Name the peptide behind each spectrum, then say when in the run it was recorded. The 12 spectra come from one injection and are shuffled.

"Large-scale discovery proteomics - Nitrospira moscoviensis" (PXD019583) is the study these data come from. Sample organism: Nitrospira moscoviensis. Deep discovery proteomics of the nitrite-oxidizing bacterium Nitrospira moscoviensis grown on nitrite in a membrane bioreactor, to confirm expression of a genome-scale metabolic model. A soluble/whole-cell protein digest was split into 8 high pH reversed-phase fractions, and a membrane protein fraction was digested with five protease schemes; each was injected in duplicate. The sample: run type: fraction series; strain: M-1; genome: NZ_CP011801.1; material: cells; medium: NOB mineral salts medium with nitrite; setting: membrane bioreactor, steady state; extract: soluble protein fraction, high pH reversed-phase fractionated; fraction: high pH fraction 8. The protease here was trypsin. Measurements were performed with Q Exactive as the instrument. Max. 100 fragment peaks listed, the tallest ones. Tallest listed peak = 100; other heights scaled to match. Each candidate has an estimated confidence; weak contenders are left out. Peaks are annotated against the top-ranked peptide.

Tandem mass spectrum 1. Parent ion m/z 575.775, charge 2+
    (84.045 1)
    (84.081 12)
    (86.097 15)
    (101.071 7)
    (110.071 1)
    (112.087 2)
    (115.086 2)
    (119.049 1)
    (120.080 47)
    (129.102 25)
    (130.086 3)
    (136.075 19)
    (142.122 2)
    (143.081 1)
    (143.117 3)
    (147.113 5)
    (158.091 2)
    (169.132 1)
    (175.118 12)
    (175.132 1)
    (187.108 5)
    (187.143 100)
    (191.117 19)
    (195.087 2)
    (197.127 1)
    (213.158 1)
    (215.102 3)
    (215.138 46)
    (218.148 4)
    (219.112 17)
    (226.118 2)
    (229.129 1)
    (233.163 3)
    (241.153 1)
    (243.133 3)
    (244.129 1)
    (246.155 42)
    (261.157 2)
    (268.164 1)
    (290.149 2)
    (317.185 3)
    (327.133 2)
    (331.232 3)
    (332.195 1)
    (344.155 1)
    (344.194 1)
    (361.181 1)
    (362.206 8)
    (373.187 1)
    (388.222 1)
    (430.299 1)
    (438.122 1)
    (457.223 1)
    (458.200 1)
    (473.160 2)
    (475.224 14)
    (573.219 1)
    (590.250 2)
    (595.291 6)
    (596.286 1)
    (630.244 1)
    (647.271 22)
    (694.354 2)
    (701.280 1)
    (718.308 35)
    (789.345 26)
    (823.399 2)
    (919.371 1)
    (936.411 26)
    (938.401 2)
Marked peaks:
175.118,y1
246.155,y2
361.181,y3
475.224,y4
590.250,y5
647.271,y6
718.308,y7
789.345,y8
936.411,y9
215.138,b2
362.206,b3
158.091,y1-NH3
229.129,y2-NH3
344.155,y3-NH3
458.200,y4-NH3
573.219,y5-NH3
630.244,y6-NH3
701.280,y7-NH3
197.127,b2-H2O
344.194,b3-H2O
187.143,a2
115.086,internal-AA-CO
143.081,internal-AA
191.117,internal-FA-CO
219.112,internal-FA
233.163,internal-LF-CO
261.157,internal-LF
290.149,internal-FAA
332.195,internal-LFA
86.097,imm L/I
112.087,imm R-NH3
120.080,imm F
Peptide: TLFAAGDNDAR
Estimated confidence: very high
Elution time: 32.0 minutes

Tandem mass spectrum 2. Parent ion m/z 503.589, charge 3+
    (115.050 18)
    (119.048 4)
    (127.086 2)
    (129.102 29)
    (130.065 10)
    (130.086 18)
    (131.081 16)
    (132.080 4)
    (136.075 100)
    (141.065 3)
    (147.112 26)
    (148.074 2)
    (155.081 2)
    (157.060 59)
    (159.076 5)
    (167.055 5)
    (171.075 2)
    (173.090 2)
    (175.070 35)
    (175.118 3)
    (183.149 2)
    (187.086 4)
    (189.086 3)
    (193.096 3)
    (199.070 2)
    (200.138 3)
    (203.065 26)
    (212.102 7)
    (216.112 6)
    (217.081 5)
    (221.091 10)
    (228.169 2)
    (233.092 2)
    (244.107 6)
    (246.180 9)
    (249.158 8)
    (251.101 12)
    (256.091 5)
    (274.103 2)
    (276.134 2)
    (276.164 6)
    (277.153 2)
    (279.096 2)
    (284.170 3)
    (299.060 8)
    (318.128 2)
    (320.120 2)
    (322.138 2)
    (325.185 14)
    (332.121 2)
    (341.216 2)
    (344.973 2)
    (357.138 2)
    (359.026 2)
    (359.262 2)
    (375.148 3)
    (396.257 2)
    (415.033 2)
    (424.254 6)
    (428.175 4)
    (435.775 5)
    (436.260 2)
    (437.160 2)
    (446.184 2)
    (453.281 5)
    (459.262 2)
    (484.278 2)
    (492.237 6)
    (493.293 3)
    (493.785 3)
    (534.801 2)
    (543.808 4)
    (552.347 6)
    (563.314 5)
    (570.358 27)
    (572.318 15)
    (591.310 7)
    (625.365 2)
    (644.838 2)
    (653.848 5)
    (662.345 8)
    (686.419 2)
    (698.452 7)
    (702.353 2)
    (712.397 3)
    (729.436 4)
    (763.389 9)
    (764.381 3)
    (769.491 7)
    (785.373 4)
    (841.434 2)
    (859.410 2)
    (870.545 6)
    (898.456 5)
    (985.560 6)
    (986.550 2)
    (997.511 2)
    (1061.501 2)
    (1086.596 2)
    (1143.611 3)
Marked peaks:
147.112,y1
246.180,y2
359.262,y3
570.358,y5
698.452,y6
769.491,y7
870.545,y8
435.775,y8++
985.560,y9
1086.596,y10
543.808,y10++
572.318,y11++
653.848,y12++
203.065,b2
129.102,y1-H2O
130.086,y1-NH3
228.169,y2-H2O
341.216,y6-NH3++
484.278,y9-H2O++
534.801,y10-H2O++
563.314,y11-H2O++
644.838,y12-H2O++
702.353,y13-H2O++
175.070,a2
131.081,internal-GT-CO
141.065,internal-GT-H2O
155.081,internal-TA-H2O
159.076,internal-GT
173.090,internal-TA
189.086,internal-TD-CO
193.096,internal-YG-CO
199.070,internal-TD-H2O
200.138,internal-AK
212.102,internal-PN
217.081,internal-TD
221.091,internal-YG
251.101,internal-DY-CO
256.091,internal-GTD-H2O
274.103,internal-GTD
279.096,internal-DY
318.128,internal-TDT
322.138,internal-YGT
325.185,internal-PNL
375.148,internal-GTDT
424.254,internal-PNLV
453.281,internal-KPNL
136.075,imm Y
Peptide: SDYGTDTAKPNLVK
Estimated confidence: very high
Elution time: 29.6 minutes

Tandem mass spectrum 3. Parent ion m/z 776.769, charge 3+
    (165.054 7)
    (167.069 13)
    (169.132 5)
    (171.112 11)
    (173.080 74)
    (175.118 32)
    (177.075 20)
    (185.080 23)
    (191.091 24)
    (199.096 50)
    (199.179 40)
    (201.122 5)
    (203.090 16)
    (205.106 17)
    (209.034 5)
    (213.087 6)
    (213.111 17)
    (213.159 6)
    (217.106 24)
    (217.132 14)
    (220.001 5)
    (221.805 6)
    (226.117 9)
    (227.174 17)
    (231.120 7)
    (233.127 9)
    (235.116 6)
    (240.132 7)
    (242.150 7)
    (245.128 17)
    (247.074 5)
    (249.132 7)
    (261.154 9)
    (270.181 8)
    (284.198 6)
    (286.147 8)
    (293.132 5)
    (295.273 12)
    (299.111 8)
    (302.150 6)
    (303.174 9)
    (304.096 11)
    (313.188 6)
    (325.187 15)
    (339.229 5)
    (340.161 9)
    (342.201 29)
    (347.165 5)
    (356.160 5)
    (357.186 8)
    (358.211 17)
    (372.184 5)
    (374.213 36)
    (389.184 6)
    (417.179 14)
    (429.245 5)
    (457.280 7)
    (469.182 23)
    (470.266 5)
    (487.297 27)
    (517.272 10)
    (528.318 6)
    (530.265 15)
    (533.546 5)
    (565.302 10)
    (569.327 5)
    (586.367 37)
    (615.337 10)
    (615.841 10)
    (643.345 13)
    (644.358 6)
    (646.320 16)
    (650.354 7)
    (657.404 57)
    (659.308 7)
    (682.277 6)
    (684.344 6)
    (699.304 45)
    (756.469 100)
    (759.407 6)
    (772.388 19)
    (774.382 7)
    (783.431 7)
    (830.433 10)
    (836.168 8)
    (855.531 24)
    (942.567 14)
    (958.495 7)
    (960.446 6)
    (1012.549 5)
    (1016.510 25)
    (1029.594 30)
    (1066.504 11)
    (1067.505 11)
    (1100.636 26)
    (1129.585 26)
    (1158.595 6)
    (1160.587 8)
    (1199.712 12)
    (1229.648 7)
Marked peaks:
175.118,y1
303.174,y2
374.213,y3
487.297,y4
586.367,y5
657.404,y6
756.469,y7
855.531,y8
942.567,y9
1029.594,y10
1100.636,y11
1199.712,y12
227.174,b2
342.201,b3
530.265,b5
643.345,b6
772.388,b7
1016.510,b9
1129.585,b10
286.147,y2-NH3
357.186,y3-NH3
470.266,y4-NH3
199.179,a2
171.112,internal-GI
213.159,internal-LV
217.132,internal-PF-CO
245.128,internal-PF
247.074,internal-DM
270.181,internal-VVA
284.198,internal-LVA
302.150,internal-MGI
304.096,internal-DMG
313.188,internal-LAQ
358.211,internal-PFL
417.179,internal-IDMG
457.280,internal-PFLV
528.318,internal-PFLVA
Peptide: LIDMGIEPFLVASSVVAVLAQR
Estimated confidence: very high
Elution time: 108.3 minutes

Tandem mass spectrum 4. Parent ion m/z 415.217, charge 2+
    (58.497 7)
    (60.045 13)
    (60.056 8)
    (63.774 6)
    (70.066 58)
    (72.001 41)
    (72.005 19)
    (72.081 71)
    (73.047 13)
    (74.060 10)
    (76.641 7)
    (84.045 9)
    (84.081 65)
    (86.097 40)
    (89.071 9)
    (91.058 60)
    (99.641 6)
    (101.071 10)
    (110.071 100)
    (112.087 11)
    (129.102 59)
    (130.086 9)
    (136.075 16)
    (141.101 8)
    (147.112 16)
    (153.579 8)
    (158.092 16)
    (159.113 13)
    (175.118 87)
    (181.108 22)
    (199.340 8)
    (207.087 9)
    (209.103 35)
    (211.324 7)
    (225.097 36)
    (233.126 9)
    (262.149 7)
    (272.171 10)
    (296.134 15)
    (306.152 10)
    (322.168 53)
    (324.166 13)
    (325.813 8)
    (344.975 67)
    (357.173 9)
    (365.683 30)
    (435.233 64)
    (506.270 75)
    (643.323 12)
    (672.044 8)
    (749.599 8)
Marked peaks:
175.118,y1
435.233,y3
506.270,y4
643.323,y5
322.168,y5++
365.683,y6++
324.166,b3
158.092,y1-NH3
357.173,y6-NH3++
306.152,b3-H2O
159.113,a2
181.108,internal-HA-CO
207.087,internal-SH-H2O
209.103,internal-HA
225.097,internal-SH
296.134,internal-SHA
60.045,imm S
70.066,imm P
72.081,imm V
110.071,imm H
112.087,imm R-NH3
136.075,imm Y
Peptide: VSHAPYR
Estimated confidence: very high
Elution time: 3.6 minutes

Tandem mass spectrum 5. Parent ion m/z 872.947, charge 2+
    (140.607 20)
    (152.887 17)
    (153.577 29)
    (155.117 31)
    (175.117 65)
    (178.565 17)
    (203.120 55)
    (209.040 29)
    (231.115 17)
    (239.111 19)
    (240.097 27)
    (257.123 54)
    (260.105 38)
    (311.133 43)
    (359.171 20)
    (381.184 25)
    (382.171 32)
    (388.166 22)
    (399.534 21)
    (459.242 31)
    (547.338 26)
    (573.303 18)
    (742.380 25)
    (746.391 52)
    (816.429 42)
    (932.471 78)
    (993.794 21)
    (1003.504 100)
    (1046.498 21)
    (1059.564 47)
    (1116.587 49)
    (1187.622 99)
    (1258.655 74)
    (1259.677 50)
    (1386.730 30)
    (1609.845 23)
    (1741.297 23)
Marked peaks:
175.117,y1
459.242,y3
746.391,y6
932.471,y7
1003.504,y8
1116.587,y9
1187.622,y10
1258.655,y11
1386.730,y12
231.115,b2
359.171,b3
742.380,b7
203.120,a2
257.123,internal-QQ
260.105,internal-MQ
Peptide: VMQQAALAWSTVHFR
Estimated confidence: very high
Elution time: 68.8 minutes

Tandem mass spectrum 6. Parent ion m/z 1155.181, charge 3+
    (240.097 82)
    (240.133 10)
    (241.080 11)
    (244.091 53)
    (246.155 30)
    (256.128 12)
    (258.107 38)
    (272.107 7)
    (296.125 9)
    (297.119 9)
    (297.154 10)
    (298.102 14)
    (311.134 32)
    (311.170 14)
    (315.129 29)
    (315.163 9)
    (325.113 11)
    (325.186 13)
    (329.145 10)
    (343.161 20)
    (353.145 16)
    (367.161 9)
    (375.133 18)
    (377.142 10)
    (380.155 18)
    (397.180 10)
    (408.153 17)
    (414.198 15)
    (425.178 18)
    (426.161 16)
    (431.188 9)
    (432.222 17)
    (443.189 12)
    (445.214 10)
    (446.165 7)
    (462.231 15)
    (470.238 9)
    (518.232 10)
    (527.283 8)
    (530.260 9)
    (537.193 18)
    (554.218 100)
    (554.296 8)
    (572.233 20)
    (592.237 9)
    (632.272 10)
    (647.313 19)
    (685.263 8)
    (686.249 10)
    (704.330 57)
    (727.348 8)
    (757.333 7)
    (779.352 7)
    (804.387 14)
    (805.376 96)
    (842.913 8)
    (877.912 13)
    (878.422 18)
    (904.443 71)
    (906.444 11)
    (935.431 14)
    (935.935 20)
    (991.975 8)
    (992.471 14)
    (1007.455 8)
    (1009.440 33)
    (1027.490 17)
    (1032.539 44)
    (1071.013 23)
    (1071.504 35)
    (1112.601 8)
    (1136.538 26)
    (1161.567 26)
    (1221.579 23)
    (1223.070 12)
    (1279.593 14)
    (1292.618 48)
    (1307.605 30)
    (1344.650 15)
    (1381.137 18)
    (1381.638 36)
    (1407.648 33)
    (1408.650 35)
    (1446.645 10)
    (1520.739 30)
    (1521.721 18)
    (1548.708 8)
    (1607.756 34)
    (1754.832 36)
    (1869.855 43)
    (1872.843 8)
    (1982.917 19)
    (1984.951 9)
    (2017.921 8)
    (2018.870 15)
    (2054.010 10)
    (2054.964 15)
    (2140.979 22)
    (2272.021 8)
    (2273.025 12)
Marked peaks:
246.155,y2
432.222,y4
647.313,y6
704.330,y7
805.376,y8
904.443,y9
1032.539,y10
1161.567,y11
1292.618,y12
1407.648,y13
1520.739,y14
1607.756,y15
804.387,y15++
1754.832,y16
877.912,y16++
1869.855,y17
935.431,y17++
1982.917,y18
991.975,y18++
1027.490,y19++
2140.979,y20
1071.013,y20++
2272.021,y21
1136.538,y21++
1221.579,y23++
1307.605,y25++
1381.137,y26++
1446.645,y27++
258.107,b2
329.145,b3
443.189,b4
572.233,b5
240.097,b2-H2O
241.080,b2-NH3
311.134,b3-H2O
425.178,b4-H2O
426.161,b4-NH3
554.218,b5-H2O
685.263,b6-H2O
686.249,b6-NH3
244.091,internal-NE
297.119,internal-ANE-H2O
315.129,internal-ANE
343.161,internal-GDGI
375.133,internal-NEM
377.142,internal-FGDG
935.935,y17++ 13C
992.471,y18++ 13C
1381.638,y26++ 13C
1408.650,y13 13C
2273.025,y21 13C
Peptide: EQANEMFGDGIMSAIDFSLDMEKVTGSQGEAR
Estimated confidence: very high
Elution time: 104.3 minutes

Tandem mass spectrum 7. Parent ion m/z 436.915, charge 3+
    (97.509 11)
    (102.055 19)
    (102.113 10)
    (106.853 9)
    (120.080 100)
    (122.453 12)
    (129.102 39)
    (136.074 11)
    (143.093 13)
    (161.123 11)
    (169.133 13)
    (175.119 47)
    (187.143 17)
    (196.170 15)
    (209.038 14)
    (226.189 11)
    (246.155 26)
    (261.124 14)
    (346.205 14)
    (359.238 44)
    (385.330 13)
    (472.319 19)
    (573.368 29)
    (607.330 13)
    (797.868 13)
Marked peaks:
175.119,y1
246.155,y2
359.238,y3
472.319,y4
573.368,y5
607.330,b5
102.055,imm E
120.080,imm F
Peptide: KMISFETLLAR
Estimated confidence: very high
Elution time: 68.6 minutes

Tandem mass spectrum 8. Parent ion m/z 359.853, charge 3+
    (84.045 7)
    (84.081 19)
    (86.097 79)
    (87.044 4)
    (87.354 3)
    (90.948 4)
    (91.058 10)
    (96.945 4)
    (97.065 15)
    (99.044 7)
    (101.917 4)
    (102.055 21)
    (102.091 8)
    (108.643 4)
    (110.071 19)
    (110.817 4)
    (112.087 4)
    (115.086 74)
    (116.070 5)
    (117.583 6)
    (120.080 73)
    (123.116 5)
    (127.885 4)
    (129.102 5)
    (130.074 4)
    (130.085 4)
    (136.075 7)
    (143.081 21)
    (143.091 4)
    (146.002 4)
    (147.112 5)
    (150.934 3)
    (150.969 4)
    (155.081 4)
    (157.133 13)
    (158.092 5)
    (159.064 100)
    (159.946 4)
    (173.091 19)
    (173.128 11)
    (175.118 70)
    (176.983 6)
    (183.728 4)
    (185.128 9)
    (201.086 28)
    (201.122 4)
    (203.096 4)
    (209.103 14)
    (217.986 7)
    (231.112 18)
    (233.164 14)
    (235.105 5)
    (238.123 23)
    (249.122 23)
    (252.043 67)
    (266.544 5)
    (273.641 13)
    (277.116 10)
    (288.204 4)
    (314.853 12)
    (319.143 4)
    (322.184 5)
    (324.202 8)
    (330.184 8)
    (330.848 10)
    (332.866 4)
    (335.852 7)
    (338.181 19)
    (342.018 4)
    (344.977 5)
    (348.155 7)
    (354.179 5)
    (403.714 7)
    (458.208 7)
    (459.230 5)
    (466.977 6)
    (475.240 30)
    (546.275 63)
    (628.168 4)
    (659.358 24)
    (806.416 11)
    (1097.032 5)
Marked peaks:
175.118,y1
338.181,y2
475.240,y3
238.123,y3++
546.275,y4
273.641,y4++
659.358,y5
330.184,y5++
403.714,y6++
143.081,b2
158.092,y1-NH3
458.208,y3-NH3
459.230,y7-H2O++
115.086,a2
354.179,parent-NH3+++
157.133,internal-LA-CO
173.091,internal-AE-CO
185.128,internal-LA
201.086,internal-AE
209.103,internal-AH
249.122,internal-EF-CO
277.116,internal-EF
322.184,internal-LAH
348.155,internal-AEF
84.045,imm E-H2O
86.097,imm L/I
102.055,imm E
110.071,imm H
112.087,imm R-NH3
120.080,imm F
136.075,imm Y
Peptide: AAEFLAHYR
Estimated confidence: very high
Elution time: 32.9 minutes

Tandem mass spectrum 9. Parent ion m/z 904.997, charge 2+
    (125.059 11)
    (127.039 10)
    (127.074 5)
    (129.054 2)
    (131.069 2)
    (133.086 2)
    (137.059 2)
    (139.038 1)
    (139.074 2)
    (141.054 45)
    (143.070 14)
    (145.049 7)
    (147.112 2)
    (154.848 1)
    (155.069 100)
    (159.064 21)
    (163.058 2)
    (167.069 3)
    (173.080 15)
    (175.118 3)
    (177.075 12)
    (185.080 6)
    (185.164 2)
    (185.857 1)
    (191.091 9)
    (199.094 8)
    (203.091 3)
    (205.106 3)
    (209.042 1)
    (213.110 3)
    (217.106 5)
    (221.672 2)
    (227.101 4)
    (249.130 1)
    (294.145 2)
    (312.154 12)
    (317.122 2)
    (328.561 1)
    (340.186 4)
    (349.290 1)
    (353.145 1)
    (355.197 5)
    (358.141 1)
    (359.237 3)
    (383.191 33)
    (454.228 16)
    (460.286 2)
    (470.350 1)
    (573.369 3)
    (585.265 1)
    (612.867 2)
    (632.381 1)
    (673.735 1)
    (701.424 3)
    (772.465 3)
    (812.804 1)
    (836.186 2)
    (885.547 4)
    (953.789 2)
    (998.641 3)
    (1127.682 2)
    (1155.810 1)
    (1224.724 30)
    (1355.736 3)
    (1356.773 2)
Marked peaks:
175.118,y1
359.237,y3
460.286,y4
573.369,y5
701.424,y6
772.465,y7
885.547,y8
998.641,y9
1127.682,y10
1224.724,y11
612.867,y11++
312.154,b3
383.191,b4
454.228,b5
585.265,b6
294.145,b3-H2O
355.197,a4
340.186,internal-PEI
358.141,internal-MPE
Peptide: [Gln->pyro-Glu]-QSLAAMPEILAQLTALR
Estimated confidence: very high
Elution time: 107.8 minutes

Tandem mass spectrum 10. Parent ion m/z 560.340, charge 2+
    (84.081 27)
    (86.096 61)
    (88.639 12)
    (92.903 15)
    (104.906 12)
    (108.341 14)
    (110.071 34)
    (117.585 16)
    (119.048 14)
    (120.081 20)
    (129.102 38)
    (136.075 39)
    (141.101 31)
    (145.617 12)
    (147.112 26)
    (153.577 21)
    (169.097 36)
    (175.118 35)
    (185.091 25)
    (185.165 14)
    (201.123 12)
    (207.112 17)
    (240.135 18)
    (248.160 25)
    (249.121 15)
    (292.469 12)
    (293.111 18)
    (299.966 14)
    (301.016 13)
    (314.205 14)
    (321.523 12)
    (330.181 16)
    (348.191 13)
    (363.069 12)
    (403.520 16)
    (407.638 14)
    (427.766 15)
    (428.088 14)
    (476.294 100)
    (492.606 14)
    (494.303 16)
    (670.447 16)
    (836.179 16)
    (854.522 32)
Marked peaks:
147.112,y1
248.160,y2
670.447,y6
854.522,y8
427.766,y8++
476.294,y9++
169.097,b2
129.102,y1-H2O
141.101,a2
314.205,internal-VIT
84.081,imm K-NH3
86.096,imm L/I
Peptide: PAPPSPLVITK
Estimated confidence: very high
Elution time: 43.0 minutes

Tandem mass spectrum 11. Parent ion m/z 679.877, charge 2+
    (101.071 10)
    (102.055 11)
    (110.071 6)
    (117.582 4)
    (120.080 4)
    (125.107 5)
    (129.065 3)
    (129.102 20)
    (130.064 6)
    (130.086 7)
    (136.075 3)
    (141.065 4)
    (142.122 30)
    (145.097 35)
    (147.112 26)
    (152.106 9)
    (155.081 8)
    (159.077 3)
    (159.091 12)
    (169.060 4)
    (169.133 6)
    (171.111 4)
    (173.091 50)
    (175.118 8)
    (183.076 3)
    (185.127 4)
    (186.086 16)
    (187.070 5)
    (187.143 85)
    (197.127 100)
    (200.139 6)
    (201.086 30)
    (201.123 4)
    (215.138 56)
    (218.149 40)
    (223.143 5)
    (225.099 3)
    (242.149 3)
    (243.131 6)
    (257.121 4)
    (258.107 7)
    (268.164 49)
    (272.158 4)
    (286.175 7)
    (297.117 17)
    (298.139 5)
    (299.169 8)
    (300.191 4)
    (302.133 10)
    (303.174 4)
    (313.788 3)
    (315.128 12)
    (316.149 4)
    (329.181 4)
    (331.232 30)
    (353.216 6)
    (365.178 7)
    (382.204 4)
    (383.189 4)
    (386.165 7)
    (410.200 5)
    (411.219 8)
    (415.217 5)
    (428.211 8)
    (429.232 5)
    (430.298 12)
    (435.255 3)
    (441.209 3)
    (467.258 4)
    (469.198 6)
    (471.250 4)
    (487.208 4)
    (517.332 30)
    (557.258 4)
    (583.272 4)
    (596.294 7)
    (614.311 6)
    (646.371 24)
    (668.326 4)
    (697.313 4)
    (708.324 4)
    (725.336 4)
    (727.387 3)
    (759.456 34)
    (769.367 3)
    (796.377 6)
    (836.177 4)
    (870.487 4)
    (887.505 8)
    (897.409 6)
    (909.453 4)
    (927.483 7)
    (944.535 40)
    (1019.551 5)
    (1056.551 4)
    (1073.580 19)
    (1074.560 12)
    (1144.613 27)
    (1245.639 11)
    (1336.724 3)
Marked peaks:
147.112,y1
218.149,y2
331.232,y3
430.298,y4
517.332,y5
646.371,y6
759.456,y7
944.535,y9
1073.580,y10
1144.613,y11
215.138,b2
286.175,b3
415.217,b4
129.102,y1-H2O
130.086,y1-NH3
200.139,y2-H2O
201.123,y2-NH3
870.487,y8-NH3
435.255,y8-H2O++
1056.551,y10-NH3
197.127,b2-H2O
268.164,b3-H2O
583.272,b6-NH3
187.143,a2
145.097,internal-TA-CO
155.081,internal-TA-H2O
159.077,internal-EG-CO
169.060,internal-EG-H2O
173.091,internal-TA
183.076,internal-AE-H2O
185.127,internal-IA
186.086,internal-GQ
187.070,internal-EG
201.086,internal-AE
242.149,internal-QL
243.131,internal-LE
258.107,internal-AEG
297.117,internal-EGQ-H2O
298.139,internal-ESV-H2O
299.169,internal-GQL
300.191,internal-SVI
302.133,internal-TAE
315.128,internal-EGQ
316.149,internal-ESV
386.165,internal-AEGQ
428.211,internal-EGQL
429.232,internal-LESV
101.071,imm Q
102.055,imm E
Peptide: ITAEGQLESVIAK
Estimated confidence: very high
Elution time: 61.4 minutes

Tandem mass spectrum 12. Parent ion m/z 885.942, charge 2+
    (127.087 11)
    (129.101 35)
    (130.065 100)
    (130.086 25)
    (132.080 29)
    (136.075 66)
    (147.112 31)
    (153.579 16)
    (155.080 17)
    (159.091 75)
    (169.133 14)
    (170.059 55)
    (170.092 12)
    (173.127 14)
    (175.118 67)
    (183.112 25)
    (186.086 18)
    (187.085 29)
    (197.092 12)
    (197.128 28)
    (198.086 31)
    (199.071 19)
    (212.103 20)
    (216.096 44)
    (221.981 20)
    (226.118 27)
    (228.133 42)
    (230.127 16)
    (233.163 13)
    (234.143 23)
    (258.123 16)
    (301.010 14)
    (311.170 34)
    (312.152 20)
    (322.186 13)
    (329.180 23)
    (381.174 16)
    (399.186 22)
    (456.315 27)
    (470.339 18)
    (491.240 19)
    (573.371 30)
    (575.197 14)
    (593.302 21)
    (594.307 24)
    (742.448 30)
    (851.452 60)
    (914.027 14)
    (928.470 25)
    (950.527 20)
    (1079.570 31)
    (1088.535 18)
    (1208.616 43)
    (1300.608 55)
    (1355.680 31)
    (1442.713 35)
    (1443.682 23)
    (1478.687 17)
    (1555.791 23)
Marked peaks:
175.118,y1
573.371,y5
851.452,y7
950.527,y8
1079.570,y9
1208.616,y10
1355.680,y11
1442.713,y12
1555.791,y13
216.096,b2
329.180,b3
198.086,b2-H2O
199.071,b2-NH3
311.170,b3-H2O
312.152,b3-NH3
399.186,b4-NH3
136.075,imm Y
Peptide: QSISFEEVYDLTALR
Estimated confidence: very high
Elution time: 98.7 minutes